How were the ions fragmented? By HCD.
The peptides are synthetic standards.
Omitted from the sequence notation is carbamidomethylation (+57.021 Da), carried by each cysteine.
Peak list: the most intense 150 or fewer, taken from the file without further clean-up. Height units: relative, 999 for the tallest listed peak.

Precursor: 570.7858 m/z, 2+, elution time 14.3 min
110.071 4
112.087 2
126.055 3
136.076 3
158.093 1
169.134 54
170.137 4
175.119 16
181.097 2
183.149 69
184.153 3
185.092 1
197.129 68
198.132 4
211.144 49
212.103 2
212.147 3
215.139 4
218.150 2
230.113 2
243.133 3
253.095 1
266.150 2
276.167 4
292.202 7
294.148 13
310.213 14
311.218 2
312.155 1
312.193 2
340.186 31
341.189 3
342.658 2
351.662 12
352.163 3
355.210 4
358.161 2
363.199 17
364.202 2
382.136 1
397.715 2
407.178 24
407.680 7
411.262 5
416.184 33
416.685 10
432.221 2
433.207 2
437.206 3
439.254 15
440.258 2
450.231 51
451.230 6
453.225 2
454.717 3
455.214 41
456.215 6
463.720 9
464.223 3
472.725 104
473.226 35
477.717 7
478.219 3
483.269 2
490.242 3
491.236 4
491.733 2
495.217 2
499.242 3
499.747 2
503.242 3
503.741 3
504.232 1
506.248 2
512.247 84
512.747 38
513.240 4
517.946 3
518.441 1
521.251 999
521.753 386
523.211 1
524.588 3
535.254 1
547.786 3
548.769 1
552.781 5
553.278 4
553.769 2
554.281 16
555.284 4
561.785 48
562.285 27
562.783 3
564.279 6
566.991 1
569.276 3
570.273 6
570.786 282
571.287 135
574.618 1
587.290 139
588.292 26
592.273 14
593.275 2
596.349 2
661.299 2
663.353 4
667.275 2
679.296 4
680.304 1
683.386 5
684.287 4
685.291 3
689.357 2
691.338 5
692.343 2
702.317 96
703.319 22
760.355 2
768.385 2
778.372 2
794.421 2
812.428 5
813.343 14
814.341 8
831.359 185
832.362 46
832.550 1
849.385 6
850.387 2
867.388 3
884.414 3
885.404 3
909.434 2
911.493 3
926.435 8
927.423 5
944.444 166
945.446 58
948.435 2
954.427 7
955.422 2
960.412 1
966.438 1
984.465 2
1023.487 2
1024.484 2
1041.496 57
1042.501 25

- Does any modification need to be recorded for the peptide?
  Modifications to report: none.

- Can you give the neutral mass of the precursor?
  1139.557 Da. Working: subtract the proton mass 1.00728 from the m/z, then multiply by 2.

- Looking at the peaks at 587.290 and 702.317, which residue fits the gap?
  The difference is 115.027, which corresponds to aspartate (D), residue mass 115.027.

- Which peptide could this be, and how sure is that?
  VPLEDHSSTR
Match probability: 99%

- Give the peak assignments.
  y1 at 175.119 | y2 at 276.167 | y3 at 363.199 | y4 at 450.231 | y5 at 587.290 | y5^2 at 294.148 | y6 at 702.317 | y6^2 at 351.662 | y7 at 831.359 | y7^2 at 416.184 | y8 at 944.444 | y8^2 at 472.725 | y9 at 1041.496 | y9^2 at 521.251 | b2 at 197.129 | b3 at 310.213 | b4 at 439.254 | b5 at 554.281 | b6 at 691.338 | b7 at 778.372 | b8^2 at 433.207 | y1-NH3 at 158.093 | y4-H2O at 432.221 | y6-H2O^2 at 342.658 | y7-H2O at 813.343 | y7-H2O^2 at 407.178 | y8-H2O at 926.435 | y8-NH3 at 927.423 | y8-H2O^2 at 463.720 | y9-H2O at 1023.487 | y9-H2O^2 at 512.247 | b3-H2O at 292.202 | b9-H2O at 948.435 | a2 at 169.134 | a4 at 411.262 | parent-H2O^2 at 561.785 | parent^2 at 570.786 | PL-CO internal at 183.149 | PL internal at 211.144 | LE-CO internal at 215.139 | LE internal at 243.133 | DH internal at 253.095 | PLE internal at 340.186 | LED internal at 358.161 | EDH internal at 382.136 | PLED internal at 455.214 | LEDH internal at 495.217 | PLEDH internal at 592.273 | H immonium at 110.071 | R-NH3 immonium at 112.087 | a2+i at 170.137 | PL-CO internal+i at 184.153 | b2+i at 198.132 | PL internal+i at 212.147 | b3+i at 311.218 | PLE internal+i at 341.189 | y6^2+i at 352.163 | y3+i at 364.202 | y7-H2O^2+i at 407.680 | y7^2+i at 416.685 | b4+i at 440.258 | y4+i at 451.230 | PLED internal+i at 456.215 | y8-H2O^2+i at 464.223 | y8^2+i at 473.226 | y9-H2O^2+i at 512.747 | y9^2+i at 521.753 | b5+i at 555.284 | parent-H2O^2+i at 562.285 | parent-H2O^2+2i at 562.783 | parent^2+i at 571.287 | y5+i at 588.292 | PLEDH internal+i at 593.275 | b6+i at 692.343 | y6+i at 703.319 | y7-H2O+i at 814.341 | y7+i at 832.362 | y8+i at 945.446 | y9-H2O+i at 1024.484 | y9+i at 1042.501
Likely co-fragmented peptide: QTVESIQHAK, 2+, precursor 570.80. Ions: y2 at 218.150 | b2 at 230.113 | y3 at 355.210 | y4 at 483.269 | y5 at 596.349 | y6 at 683.386 | y7 at 812.428 | y8 at 911.493